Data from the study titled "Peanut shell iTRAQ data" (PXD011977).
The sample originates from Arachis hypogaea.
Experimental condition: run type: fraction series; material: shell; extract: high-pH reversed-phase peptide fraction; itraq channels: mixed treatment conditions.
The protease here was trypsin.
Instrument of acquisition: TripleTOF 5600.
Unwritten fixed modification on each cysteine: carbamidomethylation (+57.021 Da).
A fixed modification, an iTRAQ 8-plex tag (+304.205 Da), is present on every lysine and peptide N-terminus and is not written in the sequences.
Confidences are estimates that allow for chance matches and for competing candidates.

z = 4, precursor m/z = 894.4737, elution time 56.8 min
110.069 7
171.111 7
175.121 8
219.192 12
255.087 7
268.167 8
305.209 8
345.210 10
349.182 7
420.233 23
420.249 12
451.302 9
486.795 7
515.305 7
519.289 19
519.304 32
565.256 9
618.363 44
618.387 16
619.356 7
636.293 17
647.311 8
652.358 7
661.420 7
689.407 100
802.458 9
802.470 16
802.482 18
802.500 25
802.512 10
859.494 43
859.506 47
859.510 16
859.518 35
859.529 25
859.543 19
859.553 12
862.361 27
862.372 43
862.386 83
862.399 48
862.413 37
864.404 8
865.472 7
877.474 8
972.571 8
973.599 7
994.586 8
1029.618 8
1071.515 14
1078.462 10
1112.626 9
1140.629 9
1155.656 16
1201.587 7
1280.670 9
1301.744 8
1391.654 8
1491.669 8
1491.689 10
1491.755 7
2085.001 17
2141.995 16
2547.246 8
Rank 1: DVVAIGIGGSFLGPLFVHTALQTDPEASESSR
P(correct): 99%
Elemental formula: C152[13C]7H252N41[15N]O51; Theoretical neutral mass: 3573.8622 Da; Error: +1.0 ppm; Cleavages seen: 18 of 31; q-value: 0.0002; Precursor neutral mass: 3573.866 Da
Explained peaks:
110.069 7 H immonium
171.111 7 internal-VA
175.121 8 y1
219.192 12 ?
255.087 7 ?
268.167 8 ?
305.209 8 whole tag
345.210 10 ?
349.182 7 y3
420.233 23 b1
420.249 12 ?
451.302 9 ?
486.795 7 ?
515.305 7 ?
519.289 19 ?
519.304 32 b2
565.256 9 y5
618.363 44 ?
618.387 16 b3
619.356 7 ?
636.293 17 y6
647.311 8 ?
652.358 7 ?
661.420 7 a4
689.407 100 b4
802.458 9 ?
802.470 16 ?
802.482 18 ?
802.500 25 b5
802.512 10 ?
859.494 43 ?
859.506 47 ?
859.510 16 ?
859.518 35 b6
859.529 25 ?
859.543 19 ?
859.553 12 ?
862.361 27 ?
862.372 43 ?
862.386 83 y8
862.399 48 ?
862.413 37 ?
864.404 8 y16²⁺
865.472 7 ?
877.474 8 ?
972.571 8 ?
973.599 7 ?
994.586 8 ?
1029.618 8 b8
1071.515 14 y20²⁺
1078.462 10 y10
1112.626 9 ?
1140.629 9 ?
1155.656 16 b10-H2O
1201.587 7 y22²⁺
1280.670 9 ?
1301.744 8 ?
1391.654 8 ?
1491.669 8 ?
1491.689 10 y14
1491.755 7 ?
2085.001 17 y19
2141.995 16 ?
2547.246 8 ?